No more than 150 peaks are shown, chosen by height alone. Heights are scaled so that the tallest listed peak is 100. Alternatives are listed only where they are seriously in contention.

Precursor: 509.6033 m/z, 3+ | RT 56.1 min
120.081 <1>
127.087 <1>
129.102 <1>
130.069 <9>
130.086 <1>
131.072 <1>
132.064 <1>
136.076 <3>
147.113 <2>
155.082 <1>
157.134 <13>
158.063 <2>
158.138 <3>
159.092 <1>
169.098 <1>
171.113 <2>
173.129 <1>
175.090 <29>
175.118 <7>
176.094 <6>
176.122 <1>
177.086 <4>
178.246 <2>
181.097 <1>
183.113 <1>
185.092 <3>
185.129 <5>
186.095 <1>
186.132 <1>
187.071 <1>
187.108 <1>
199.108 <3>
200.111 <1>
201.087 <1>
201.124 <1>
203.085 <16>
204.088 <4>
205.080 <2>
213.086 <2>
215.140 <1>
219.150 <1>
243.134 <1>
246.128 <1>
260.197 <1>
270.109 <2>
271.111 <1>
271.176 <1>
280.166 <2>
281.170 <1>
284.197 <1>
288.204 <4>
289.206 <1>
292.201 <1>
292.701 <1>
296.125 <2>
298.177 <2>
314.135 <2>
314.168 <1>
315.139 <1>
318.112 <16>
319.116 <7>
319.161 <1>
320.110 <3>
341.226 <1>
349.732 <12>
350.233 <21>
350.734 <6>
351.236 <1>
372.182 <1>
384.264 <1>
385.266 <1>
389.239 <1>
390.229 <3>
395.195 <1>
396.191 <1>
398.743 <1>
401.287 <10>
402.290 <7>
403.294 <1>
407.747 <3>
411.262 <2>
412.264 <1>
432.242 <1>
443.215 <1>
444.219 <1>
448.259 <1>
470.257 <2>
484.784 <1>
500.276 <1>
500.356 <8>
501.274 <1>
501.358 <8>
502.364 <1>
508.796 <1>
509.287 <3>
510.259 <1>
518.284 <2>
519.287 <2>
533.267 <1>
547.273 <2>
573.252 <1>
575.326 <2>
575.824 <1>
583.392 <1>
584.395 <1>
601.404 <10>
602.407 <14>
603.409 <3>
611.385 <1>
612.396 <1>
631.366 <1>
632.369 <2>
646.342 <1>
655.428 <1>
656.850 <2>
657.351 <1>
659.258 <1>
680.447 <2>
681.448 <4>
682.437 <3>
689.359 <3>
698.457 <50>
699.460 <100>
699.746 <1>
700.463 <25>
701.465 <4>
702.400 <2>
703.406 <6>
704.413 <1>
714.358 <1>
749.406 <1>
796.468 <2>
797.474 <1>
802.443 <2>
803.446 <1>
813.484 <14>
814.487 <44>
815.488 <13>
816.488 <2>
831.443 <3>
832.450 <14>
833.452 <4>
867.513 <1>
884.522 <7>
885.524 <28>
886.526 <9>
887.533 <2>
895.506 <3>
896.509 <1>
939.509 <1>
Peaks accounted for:
175.118  y1
533.267  y5
689.359  y7
802.443  y8
939.509  y9
470.257  y9^2+
575.326  y11^2+
656.850  y12^2+
714.358  y13^2+
518.284  y10-17^2+
187.108  a2
136.076  Imm-Y
176.122  y1 isotope
575.824  y11^2+ isotope
657.351  y12^2+ isotope
803.446  y8 isotope
Candidate: VDYPLHLGVTEAGR, probability 0.90
Modifications: none; Error: -0.5 ppm; Matched intensity: 4%; Backbone bonds with an ion: 8 of 13; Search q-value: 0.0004; Order not shown by the fragments: P4-L5, G8-V9, T10-G13
Likely also present: MADPTVILR (2+, m/z 508.28): b2 203.085, y2 288.204, b3 318.112, y3 401.287, y4 500.356, y5 601.404, y6 698.457, y7 813.484, y8 884.522

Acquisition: The specimen is from Moorella thermoacetica ATCC 39073. The sample: strain: ATCC 39073. The sample was digested using trypsin. Data were collected with HCD fragmentation on Orbitrap Fusion Lumos.